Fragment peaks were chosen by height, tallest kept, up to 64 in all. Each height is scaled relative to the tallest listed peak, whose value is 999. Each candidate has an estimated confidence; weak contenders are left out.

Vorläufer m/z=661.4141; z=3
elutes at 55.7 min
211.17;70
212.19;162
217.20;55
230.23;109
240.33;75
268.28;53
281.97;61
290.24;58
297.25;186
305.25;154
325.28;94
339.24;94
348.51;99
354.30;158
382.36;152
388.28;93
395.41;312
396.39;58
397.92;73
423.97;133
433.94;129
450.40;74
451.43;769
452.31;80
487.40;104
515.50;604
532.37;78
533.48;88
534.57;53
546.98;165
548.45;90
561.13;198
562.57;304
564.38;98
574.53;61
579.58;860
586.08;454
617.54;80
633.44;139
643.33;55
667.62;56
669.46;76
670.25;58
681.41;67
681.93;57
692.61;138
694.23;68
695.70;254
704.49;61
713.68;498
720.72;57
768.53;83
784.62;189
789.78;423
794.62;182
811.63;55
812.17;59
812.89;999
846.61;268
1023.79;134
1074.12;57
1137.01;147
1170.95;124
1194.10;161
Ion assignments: y(4)^2 at 395.41 | y(5)^2 at 423.97 | y(1) at 451.43 | y(1) 13C at 452.31 | a(2) at 487.40 | b(2) at 515.50 | y(2)-NH3 at 562.57 | y(2) at 579.58 | y(9)^2 at 586.08 | y(3) at 692.61 | b(4)-H2O at 695.70 | b(4) at 713.68 | a(5) at 784.62 | y(4) at 789.78 | b(5)-H2O at 794.62 | b(5) at 812.89 | y(5) at 846.61 | b(8) at 1023.79 | b(9) at 1137.01 | y(9) at 1170.95 | b(10) at 1194.10
Peptide matches:
  [TMTpro]-PLPTVPGGLGPIQK[TMTpro]	almost certain, 99%
Molecular formula: C80[13C]14H158N18[15N]4O23
Monoisotopic mass: 1981.2221 Da
Precursor mass error: -0.8 ppm
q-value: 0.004
Organism: Mus musculus
Measured neutral mass: 1981.220 Da
Residues whose order the peaks leave open: P1-L2, P3-T4, P6-G8

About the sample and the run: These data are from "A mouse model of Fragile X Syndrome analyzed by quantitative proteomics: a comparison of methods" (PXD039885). Species sampled: Mus musculus. Conditions of this sample: material: cerebellum; tmt mix: wild type and Fmr1 knockout. Protease: trypsin. Instrument: Orbitrap Eclipse; fragmentation: HCD. MS2 resolution: low (0.5 m/z tolerance).